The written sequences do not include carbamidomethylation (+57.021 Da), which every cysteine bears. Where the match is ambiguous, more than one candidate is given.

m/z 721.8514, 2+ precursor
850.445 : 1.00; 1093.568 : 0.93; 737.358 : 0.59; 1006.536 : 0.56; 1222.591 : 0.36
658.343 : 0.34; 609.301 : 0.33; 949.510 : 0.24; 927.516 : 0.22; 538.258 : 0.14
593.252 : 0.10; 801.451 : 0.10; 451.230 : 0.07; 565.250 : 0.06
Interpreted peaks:
- y3 +EFR, 451.230
- y4 +S, 538.258
- y5 +A, 609.301
- y6 +Q, 737.358
- y7 +I, 850.445
- y8 +V, 949.510
- y9 +G, 1006.536
- y10 +S, 1093.568
- y11 +E, 1222.591
- b6, 593.252
Likeliest peptide: GYESGVIQASEFR
Match confidence: confident, 99%
Modified residues: none
Monoisotopic mass: 1441.6838 Da
Precursor error: +3.1 ppm

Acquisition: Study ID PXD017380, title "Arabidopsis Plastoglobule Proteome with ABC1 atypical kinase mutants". The specimen is from Arabidopsis thaliana. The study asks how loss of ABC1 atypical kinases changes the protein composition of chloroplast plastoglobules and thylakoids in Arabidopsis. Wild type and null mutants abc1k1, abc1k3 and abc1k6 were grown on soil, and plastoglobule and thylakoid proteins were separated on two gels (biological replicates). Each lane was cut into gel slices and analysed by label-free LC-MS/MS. Recorded for this sample: strain: Col-0; time: 2.5 weeks growth; medium: soil, 16 hour photoperiod. Digestion was done with trypsin. Instrument for these spectra: Q Exactive.